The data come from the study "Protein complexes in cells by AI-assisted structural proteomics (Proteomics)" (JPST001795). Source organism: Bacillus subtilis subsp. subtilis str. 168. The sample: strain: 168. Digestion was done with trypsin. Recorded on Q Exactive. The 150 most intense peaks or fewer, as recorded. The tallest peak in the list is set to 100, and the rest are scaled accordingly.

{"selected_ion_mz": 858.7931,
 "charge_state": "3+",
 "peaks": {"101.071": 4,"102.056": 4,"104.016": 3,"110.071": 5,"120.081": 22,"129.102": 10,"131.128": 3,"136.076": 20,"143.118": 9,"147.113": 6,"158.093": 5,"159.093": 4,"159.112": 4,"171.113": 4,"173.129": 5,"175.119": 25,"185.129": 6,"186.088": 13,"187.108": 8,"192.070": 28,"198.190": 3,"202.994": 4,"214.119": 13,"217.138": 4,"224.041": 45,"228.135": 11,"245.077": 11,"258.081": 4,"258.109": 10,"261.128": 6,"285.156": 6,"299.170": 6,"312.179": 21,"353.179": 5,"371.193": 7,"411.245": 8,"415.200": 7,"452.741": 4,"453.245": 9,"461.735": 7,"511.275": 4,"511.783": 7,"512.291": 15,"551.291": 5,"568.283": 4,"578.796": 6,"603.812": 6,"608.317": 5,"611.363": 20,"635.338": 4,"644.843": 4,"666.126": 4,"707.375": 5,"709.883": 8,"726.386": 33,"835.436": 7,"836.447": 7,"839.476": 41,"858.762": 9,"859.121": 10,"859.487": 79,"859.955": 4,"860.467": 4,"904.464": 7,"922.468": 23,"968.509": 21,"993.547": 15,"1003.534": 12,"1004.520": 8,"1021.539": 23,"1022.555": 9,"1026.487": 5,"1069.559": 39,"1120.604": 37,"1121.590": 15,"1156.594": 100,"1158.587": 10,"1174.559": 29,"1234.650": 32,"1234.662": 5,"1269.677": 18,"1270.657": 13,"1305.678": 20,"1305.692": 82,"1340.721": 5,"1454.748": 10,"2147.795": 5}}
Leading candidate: VSGGLHGVGASVVNALSTELDVTVHR (prob. 99%)
PTMs: none | Theoretical neutral mass: 2573.3562 Da | Intensity explained: 61% | Bonds covered: 20 of 25 | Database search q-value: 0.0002 | Precursor neutral mass: 2573.357 Da
Peak identities:
102.06,Imm-E
110.07,Imm-H
143.12,internal GL-CO
158.09,y_1-NH3
159.11,a_2
171.11,internal GL
175.12,y_1
185.13,internal AL
186.09,internal NA
187.11,b_2
214.12,internal VN
228.14,internal GGL
285.16,internal VNA
299.17,internal NAL
312.18,y_2
411.25,y_3
452.74,b_11-H2O^2+
461.74,b_11^2+
511.28,b_12^2+
512.29,y_4
551.29,b_6
578.80,y_10^2+
608.32,b_7
611.36,y_5
635.34,y_11^2+
644.84,b_15-NH3^2+
707.38,b_8
709.88,b_16^2+
726.39,y_6
835.44,b_10
839.48,y_7
904.46,b_11-H2O
922.47,b_11
968.51,y_8
993.55,a_12
1003.53,b_12-H2O
1021.54,b_12
1069.56,y_9
1120.60,b_13
1156.59,y_10
1234.65,b_14
1269.68,y_11
1305.69,b_15
1340.72,y_12
1454.75,y_13